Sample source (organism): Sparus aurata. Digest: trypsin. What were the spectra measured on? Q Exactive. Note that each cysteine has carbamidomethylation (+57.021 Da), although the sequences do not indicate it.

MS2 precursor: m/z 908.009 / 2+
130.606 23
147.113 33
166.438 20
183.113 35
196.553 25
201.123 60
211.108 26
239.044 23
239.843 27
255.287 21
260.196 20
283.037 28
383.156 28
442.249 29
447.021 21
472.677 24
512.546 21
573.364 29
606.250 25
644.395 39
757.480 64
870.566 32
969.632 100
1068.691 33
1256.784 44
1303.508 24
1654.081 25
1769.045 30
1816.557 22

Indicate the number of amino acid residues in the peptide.
18 amino acid residues.

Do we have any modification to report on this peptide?
No reportable modification.

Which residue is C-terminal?
K, that is, lysine.

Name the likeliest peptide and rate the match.
EVGDGTTSVVILAAELLK
How sure: 0.99

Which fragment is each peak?
147.11  y1+
201.12  a2+
211.11  b2-H2O+
260.20  y2+
383.16  b4-H2O+
573.36  y5+
644.40  y6+
757.48  y7+
870.57  y8+
969.63  y9+
1068.69  y10+
1256.78  y12+